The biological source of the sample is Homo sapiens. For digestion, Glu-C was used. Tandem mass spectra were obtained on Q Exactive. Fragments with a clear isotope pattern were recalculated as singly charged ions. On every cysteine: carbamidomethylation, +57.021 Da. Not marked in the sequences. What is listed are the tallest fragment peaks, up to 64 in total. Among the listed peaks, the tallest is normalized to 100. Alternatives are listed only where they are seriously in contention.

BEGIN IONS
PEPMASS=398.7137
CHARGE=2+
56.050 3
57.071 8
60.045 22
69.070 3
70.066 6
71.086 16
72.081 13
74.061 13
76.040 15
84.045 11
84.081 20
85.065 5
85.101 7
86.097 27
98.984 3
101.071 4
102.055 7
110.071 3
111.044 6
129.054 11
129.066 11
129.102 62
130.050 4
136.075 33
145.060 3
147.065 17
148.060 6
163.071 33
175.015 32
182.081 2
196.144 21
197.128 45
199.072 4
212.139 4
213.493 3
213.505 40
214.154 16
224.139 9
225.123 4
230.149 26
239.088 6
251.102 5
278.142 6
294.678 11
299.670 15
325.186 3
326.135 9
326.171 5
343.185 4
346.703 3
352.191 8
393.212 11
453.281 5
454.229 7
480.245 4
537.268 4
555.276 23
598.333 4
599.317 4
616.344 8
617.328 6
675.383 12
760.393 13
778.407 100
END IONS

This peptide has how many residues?
A total of 7 residues.

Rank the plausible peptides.
* QITKYSG (99%)

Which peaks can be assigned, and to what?
76.040 -> y1 | 163.071 -> y2 | 326.135 -> y3 | 454.229 -> y4 | 555.276 -> y5 | 278.142 -> y5^2 | 145.060 -> y2-H2O | 537.268 -> y5-H2O | 224.139 -> b2-H2O | 225.123 -> b2-NH3 | 325.186 -> b3-H2O | 326.171 -> b3-NH3 | 453.281 -> b4-H2O | 616.344 -> b5-H2O | 617.328 -> b5-NH3 | 352.191 -> b6-H2O^2 | 101.071 -> a1 | 214.154 -> a2 | 393.212 -> int(TKY) | 480.245 -> int(TKYS) | 60.045 -> Imm-S | 74.061 -> Imm-T | 84.045 -> Imm-Q-NH3 | 84.081 -> Imm-K-NH3 | 86.097 -> Imm-L/I | 136.075 -> Imm-Y